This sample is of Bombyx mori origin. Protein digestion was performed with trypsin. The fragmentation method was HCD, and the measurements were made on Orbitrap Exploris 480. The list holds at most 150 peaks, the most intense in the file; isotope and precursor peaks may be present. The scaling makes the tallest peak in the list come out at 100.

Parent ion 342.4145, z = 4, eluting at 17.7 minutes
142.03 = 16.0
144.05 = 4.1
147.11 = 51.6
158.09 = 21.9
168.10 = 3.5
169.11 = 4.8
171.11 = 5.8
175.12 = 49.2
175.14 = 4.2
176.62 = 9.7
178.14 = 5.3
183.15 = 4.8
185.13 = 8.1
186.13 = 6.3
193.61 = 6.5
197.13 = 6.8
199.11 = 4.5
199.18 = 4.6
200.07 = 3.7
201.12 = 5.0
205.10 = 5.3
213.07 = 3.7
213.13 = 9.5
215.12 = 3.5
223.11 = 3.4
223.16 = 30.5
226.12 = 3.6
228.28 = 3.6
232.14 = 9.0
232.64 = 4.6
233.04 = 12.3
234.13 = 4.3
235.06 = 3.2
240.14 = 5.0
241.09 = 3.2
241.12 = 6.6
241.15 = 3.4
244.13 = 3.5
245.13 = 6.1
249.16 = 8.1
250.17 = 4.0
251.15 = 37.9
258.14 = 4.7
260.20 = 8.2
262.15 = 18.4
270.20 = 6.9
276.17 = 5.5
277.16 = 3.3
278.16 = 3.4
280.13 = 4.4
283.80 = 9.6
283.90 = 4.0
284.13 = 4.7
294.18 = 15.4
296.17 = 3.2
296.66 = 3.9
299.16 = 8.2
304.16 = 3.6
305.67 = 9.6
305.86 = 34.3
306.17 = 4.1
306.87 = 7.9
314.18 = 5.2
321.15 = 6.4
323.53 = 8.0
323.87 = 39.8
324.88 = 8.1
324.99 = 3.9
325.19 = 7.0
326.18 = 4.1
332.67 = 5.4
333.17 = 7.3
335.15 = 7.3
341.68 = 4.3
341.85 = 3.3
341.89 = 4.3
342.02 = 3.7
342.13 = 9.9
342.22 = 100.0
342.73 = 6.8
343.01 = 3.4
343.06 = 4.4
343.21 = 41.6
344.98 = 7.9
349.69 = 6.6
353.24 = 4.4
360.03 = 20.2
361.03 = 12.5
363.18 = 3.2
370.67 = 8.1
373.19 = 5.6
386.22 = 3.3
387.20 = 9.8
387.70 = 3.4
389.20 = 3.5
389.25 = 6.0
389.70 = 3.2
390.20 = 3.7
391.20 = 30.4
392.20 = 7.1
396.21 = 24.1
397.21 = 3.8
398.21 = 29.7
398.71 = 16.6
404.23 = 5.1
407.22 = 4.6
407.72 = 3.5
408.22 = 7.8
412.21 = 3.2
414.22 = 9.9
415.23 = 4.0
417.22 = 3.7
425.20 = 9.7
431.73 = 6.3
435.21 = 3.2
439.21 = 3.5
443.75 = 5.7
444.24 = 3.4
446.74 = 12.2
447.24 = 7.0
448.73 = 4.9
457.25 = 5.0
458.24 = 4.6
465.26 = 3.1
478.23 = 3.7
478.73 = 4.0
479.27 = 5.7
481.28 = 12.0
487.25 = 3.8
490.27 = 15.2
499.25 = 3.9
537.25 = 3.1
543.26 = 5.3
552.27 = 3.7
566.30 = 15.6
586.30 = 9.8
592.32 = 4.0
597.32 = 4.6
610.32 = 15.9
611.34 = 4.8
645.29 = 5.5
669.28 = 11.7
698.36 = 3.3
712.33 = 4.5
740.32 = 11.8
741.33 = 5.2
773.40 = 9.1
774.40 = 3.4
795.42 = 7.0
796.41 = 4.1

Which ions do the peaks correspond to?
158.09 -> y1-17; 175.12 -> y1; 205.10 -> b3^2+; 245.13 -> y2-17; 262.15 -> y2; 335.15 -> b5^2+; 349.69 -> y6^2+; 370.67 -> b6^2+; 373.19 -> y3-18; 391.20 -> y3; 392.20 -> y3 13C; 490.27 -> y4; 537.25 -> y9^2+; 669.28 -> b5; 698.36 -> y6; 712.33 -> a6; 740.32 -> b6; 741.33 -> b6 13C

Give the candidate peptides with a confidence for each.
{"HRDMEAHVESR": "99%"}

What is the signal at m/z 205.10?
The m/z 205.10 peak is b3^2+, meaning the first 3 residues (HRD), charge 2+.

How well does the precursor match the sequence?
The calculated value is m/z 342.4125, and the resulting error is +5.9 ppm.